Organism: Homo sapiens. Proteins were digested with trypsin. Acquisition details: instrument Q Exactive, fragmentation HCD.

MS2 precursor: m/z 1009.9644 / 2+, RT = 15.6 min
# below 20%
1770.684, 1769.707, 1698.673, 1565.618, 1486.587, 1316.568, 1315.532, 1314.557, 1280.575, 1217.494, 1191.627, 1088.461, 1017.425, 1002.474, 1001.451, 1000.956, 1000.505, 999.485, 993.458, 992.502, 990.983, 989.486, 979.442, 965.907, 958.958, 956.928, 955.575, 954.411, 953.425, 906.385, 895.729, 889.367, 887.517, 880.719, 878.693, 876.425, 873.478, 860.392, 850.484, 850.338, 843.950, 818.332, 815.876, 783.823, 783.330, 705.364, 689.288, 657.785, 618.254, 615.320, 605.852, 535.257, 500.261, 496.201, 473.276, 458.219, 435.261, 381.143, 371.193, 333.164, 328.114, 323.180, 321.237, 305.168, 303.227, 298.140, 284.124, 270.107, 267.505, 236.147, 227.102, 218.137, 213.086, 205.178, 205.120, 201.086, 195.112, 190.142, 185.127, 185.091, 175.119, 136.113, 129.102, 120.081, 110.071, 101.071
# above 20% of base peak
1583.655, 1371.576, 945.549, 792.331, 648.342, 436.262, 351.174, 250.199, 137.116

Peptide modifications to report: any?
Yes - a heavy SILAC label on K2, carbamidomethylation on C15 and a heavy SILAC label on R19.

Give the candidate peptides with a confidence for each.
1) IK[Label:13C(6)15N(2)]ADPDGPEAQAEAC[Carbamidomethyl]SGER[Label:13C(6)15N(4)] (99%)

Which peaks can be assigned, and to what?
101.071 imm(Q); 185.091 internal DP-CO; 185.127 y1; 201.086 internal EA; 213.086 internal DP; 227.102 internal PE; 250.199 b2; 270.107 internal PDG; 284.124 internal ADP; 298.140 internal PEA; 303.227 b3-H2O; 321.237 b3; 323.180 internal K[Label:13C(6)15N(2)]AD; 328.114 internal DPD; 371.193 y3; 436.262 b4; 458.219 y4; 496.201 internal PDGPE; 618.254 y5; 648.342 b6; 657.785 y12^2+; 689.288 y6; 705.364 b7; 783.330 y15-H2O^2+; 783.823 y15-NH3^2+; 792.331 y15^2+; 818.332 y7; 889.367 y8; 953.425 y18^2+; 1000.956 precursor-H2O^2+; 1001.451 precursor-NH3^2+; 1017.425 y9; 1088.461 y10; 1217.494 y11; 1314.557 y12; 1371.576 y13; 1583.655 y15; 1698.673 y16; 1769.707 y17

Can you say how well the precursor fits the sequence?
The theoretical value, m/z 1009.9638, yields a relative error of +0.6 ppm.